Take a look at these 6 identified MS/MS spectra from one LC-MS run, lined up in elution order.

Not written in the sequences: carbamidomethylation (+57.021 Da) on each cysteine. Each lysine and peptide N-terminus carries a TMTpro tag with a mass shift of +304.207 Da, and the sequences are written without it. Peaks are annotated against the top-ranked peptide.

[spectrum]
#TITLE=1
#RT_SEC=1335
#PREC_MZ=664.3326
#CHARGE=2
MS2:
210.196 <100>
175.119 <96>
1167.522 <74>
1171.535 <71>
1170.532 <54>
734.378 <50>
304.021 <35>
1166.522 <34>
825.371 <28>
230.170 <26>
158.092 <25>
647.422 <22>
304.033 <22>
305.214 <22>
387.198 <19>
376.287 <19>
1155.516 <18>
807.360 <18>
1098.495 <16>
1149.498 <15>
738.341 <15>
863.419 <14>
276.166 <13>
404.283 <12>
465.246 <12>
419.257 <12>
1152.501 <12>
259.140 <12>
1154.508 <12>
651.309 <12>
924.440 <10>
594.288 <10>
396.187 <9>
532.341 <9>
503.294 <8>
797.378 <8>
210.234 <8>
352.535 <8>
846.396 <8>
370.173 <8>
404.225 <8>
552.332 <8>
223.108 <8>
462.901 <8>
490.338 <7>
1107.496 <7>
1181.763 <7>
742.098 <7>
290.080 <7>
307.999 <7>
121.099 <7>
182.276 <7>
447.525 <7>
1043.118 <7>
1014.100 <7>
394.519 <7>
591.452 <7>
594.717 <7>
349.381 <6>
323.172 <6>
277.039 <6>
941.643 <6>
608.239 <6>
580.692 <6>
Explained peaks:
- y1 +R, 175.119
- y2 +T, 276.166
- y3 +Q, 404.225
- y4 +V, 503.294
- y7 +GSS, 734.378
- y8 +E, 863.419
- b1 +C, 465.246
- b2 +E, 594.288
- b3 +G, 651.309
- b4 +S, 738.341
- b5 +S, 825.371
- b6 +V, 924.440
- y1-NH3, 158.092
- y2-NH3, 259.140
- y3-NH3, 387.198
- y8-NH3, 846.396
- b5-H2O, 807.360
- a5, 797.378
- tag ion, 305.214
Proposed peptides:
1. CEGSSVQTR [99%]
Chemical formula: C46[13C]7H91N15[15N]2O20S
Calculated mass: 1326.6523 Da
Order not shown by the fragments: none

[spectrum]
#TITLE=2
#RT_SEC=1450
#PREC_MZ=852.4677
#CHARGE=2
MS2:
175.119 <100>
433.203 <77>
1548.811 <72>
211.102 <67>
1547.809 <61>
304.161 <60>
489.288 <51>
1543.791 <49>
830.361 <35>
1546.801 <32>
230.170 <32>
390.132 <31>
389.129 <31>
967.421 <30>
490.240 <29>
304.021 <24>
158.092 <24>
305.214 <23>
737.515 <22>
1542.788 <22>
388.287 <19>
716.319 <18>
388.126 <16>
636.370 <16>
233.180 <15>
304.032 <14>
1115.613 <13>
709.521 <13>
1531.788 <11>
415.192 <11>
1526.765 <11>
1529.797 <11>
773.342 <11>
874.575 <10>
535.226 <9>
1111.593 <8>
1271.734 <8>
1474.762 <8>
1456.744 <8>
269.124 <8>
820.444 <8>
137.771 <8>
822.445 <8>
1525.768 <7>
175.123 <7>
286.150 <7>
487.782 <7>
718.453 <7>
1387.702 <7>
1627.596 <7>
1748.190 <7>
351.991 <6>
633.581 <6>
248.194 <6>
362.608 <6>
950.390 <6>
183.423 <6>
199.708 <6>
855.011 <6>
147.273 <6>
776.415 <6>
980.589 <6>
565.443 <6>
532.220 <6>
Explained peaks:
- y1 +R, 175.119
- y2 +E, 304.161
- y3 +E, 433.203
- y6 +PAD, 716.319
- y7 +G, 773.342
- y8 +G, 830.361
- y9 +H, 967.421
- b1 +K, 737.515
- b2 +H, 874.575
- b7, 1271.734
- b7²⁺, 636.370
- y1-NH3, 158.092
- y2-H2O, 286.150
- y3-H2O, 415.192
- y9-NH3, 950.390
- a1, 709.521
- tag ion, 305.214
Proposed peptides:
1. KHGGPADEER [99%]
Chemical formula: C60[13C]14H120N18[15N]4O23
Calculated mass: 1702.9248 Da
Order not shown by the fragments: P5-D7

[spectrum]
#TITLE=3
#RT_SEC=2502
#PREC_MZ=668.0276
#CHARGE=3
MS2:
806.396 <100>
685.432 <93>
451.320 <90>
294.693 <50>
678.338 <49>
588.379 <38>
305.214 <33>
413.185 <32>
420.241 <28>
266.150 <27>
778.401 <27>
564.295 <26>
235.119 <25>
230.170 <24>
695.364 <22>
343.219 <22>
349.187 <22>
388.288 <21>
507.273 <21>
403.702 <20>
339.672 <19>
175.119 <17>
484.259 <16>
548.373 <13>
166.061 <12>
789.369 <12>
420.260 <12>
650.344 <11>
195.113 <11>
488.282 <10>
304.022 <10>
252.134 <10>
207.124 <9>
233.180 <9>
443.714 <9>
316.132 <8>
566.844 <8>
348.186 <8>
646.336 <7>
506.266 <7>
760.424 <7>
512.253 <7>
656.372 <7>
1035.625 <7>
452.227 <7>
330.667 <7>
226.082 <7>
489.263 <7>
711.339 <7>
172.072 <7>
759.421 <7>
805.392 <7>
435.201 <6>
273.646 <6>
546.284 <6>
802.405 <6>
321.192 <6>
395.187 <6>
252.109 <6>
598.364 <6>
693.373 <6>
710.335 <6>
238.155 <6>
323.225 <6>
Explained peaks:
- y1 +K, 451.320
- y2 +H, 588.379
- y2²⁺, 294.693
- y3 +P, 685.432
- y3²⁺, 343.219
- b1 +D, 420.241
- b2 +S, 507.273
- b3 +G, 564.295
- b4 +N, 678.338
- b5 +Q, 806.396
- y7-CH4SO, 1035.625
- b2-H2O, 489.263
- b3-H2O, 546.284
- b5-NH3, 789.369
- a4, 650.344
- a5, 778.401
- int GN, 172.072
- int PP, 195.113
- int PH-CO, 207.124
- int PH, 235.119
- int PPA, 266.150
- int PAM[+15.9949], 316.132
- int PPAM[+15.9949], 413.185
- int PPAM[+15.9949]V, 512.253
- tag ion, 305.214
Proposed peptides:
1. DSGNQPPAM[+15.9949]VPHK [99%]
Chemical formula: C74[13C]14H142N20[15N]4O26S
Calculated mass: 2001.0599 Da
Order not shown by the fragments: P6-V10

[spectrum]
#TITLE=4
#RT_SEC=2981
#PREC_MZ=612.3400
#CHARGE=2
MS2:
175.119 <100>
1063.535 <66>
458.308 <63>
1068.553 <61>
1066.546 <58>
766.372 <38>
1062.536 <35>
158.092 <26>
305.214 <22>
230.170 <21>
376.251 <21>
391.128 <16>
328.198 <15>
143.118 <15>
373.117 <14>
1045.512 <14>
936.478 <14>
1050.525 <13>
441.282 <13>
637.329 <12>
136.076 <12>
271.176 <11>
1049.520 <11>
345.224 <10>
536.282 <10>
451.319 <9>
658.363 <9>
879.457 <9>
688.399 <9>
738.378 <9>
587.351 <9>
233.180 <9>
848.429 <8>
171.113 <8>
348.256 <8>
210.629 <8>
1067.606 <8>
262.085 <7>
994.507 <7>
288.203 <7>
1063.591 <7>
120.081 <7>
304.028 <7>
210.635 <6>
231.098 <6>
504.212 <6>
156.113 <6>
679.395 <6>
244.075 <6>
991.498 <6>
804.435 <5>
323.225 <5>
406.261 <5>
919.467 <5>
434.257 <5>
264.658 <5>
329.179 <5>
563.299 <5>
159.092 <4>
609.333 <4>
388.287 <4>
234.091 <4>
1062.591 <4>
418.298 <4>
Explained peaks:
- y1 +R, 175.119
- y2 +I, 288.203
- y3 +G, 345.224
- y4 +L, 458.308
- y5 +E, 587.351
- y6 +T, 688.399
- y7 +C, 848.429
- b1 +A, 376.251
- b2 +C, 536.282
- b3 +T, 637.329
- b4 +E, 766.372
- b5 +L, 879.457
- b6 +G, 936.478
- y1-NH3, 158.092
- y2-NH3, 271.176
- y3-NH3, 328.198
- y4-NH3, 441.282
- a1, 348.256
- a3, 609.333
- a4, 738.378
- int LG-CO, 143.118
- int LG, 171.113
- int TE, 231.098
- int CT-CO, 234.091
- int CT-H2O, 244.075
- int CT, 262.085
- int CTE-H2O, 373.117
- int CTE, 391.128
- int CTEL, 504.212
- tag ion, 305.214
Proposed peptides:
1. ACTELGIR [99%]
Chemical formula: C45[13C]7H91N13[15N]2O16S
Calculated mass: 1222.6664 Da
Order not shown by the fragments: none

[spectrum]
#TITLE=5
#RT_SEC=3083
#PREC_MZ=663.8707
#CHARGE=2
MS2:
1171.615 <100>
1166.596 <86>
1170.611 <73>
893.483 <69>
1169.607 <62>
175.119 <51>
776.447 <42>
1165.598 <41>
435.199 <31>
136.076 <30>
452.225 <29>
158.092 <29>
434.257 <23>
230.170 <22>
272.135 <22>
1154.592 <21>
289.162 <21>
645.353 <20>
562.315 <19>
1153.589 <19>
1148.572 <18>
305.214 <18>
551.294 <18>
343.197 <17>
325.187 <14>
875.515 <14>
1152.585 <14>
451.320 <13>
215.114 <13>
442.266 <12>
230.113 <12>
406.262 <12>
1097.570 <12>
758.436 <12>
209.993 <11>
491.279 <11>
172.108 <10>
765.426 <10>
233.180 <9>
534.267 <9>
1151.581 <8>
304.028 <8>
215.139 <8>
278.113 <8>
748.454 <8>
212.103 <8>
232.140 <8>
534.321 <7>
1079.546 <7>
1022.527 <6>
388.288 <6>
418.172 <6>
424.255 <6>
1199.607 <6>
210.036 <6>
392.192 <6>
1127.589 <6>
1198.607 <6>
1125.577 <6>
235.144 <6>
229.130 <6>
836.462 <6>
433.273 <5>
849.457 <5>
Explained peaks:
- y1 +R, 175.119
- y2 +G, 232.140
- y3 +G, 289.162
- y4 +Y, 452.225
- y5 +V, 551.294
- y7 +TL, 765.426
- y8 +A, 836.462
- y9 +G, 893.483
- b1 +E, 434.257
- b2 +G, 491.279
- b3 +A, 562.315
- b5 +TL, 776.447
- b6 +V, 875.515
- y1-NH3, 158.092
- y2-NH3, 215.114
- y3-NH3, 272.135
- y4-NH3, 435.199
- y5-NH3, 534.267
- b4-H2O, 645.353
- b5-H2O, 758.436
- a1, 406.262
- a3, 534.321
- a5, 748.454
- int GAT-H2O, 212.103
- int TL, 215.139
- int GAT, 230.113
- int YGG, 278.113
- int GATL, 343.197
- imm(Y), 136.076
- tag ion, 305.214
Proposed peptides:
1. EGATLVYGGR [99%]
Chemical formula: C52[13C]7H96N14[15N]2O18
Calculated mass: 1325.7264 Da
Order not shown by the fragments: T4-L5

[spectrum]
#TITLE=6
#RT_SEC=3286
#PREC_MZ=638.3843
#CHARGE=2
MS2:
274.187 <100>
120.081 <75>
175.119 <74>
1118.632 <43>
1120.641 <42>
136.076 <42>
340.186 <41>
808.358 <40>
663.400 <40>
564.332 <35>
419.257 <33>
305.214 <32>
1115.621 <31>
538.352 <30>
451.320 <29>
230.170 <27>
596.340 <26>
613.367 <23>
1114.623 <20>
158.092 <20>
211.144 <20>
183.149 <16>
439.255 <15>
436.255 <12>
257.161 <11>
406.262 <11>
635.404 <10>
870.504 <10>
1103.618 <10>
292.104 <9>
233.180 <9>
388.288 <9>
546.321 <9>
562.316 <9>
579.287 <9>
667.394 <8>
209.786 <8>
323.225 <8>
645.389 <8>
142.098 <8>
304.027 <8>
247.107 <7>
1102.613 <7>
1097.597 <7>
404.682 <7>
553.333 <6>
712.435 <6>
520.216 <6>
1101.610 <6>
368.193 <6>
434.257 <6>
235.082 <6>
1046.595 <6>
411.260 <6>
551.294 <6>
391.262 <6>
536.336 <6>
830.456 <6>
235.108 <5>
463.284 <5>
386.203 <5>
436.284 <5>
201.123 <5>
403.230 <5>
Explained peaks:
- y1 +R, 175.119
- y2 +V, 274.187
- y3 +E, 403.230
- y5 +PL, 613.367
- y6 +V, 712.435
- y8 +GT, 870.504
- b1 +T, 406.262
- b2 +G, 463.284
- b3 +T, 564.332
- b4 +V, 663.400
- y1-NH3, 158.092
- y2-NH3, 257.161
- y3-NH3, 386.203
- y5-NH3, 596.340
- b3-H2O, 546.321
- b4-H2O, 645.389
- a3, 536.336
- a4, 635.404
- int PLE, 340.186
- int TVPL, 411.260
- int VPLE, 439.255
- tag ion, 305.214
Proposed peptides:
1. TGTVPLEVR [99%]
Chemical formula: C50[13C]7H99N13[15N]2O17
Calculated mass: 1274.7519 Da
Order not shown by the fragments: P5-L6

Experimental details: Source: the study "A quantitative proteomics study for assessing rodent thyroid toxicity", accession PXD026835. Taxonomy: Rattus norvegicus. Tissue lysed in RIPA buffer with inhibitors; SP3 digestion with trypsin; TMTpro 16-plex labelling; two fractions; nano-LC (UltiMate 3000, NanoMate ESI) on Q Exactive HF, top-15 data-dependent acquisition. The sample: strain: Wistar (RjHan:WI), male; material: liver; fraction: 2. Proteins were digested with trypsin. Spectra from Q Exactive HF, fragmentation method HCD.